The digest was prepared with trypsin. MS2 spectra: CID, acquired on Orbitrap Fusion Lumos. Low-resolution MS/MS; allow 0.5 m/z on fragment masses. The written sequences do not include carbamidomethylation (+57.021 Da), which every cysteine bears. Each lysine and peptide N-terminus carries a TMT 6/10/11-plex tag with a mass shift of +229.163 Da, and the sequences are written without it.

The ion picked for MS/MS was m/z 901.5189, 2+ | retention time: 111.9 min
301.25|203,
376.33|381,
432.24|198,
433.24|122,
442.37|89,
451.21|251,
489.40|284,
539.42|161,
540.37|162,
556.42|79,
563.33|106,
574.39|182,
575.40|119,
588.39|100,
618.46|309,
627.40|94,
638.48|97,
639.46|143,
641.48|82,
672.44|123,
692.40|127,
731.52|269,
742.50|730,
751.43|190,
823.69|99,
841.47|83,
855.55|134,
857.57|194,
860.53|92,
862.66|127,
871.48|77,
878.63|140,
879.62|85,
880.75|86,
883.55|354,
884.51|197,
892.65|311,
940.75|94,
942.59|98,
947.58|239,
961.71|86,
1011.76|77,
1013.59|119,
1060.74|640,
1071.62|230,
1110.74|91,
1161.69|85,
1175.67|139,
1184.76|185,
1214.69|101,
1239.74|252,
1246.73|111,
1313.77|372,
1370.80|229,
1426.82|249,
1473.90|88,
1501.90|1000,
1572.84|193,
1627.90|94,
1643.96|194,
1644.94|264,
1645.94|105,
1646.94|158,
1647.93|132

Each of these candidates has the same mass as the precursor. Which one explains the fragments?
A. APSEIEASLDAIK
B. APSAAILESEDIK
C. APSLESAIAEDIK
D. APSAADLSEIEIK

D - APSAADLSEIEIK.

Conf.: firm
Marked peaks: {"y1+": 376.33, "y2+": 489.40, "y3+": 618.46, "y4+": 731.52, "y5+": 860.53, "y6+": 947.58, "y7+": 1060.74, "y8+": 1175.67, "y8++": 588.39, "y9+": 1246.73, "y12+": 1501.90, "y12++": 751.43, "b1+": 301.25, "b4+": 556.42, "b5+": 627.40, "b6+": 742.50, "b7+": 855.55, "b8+": 942.59, "b9+": 1071.62, "b10+": 1184.76, "b11+": 1313.77, "b12+": 1426.82, "precursor-H2O++": 892.65}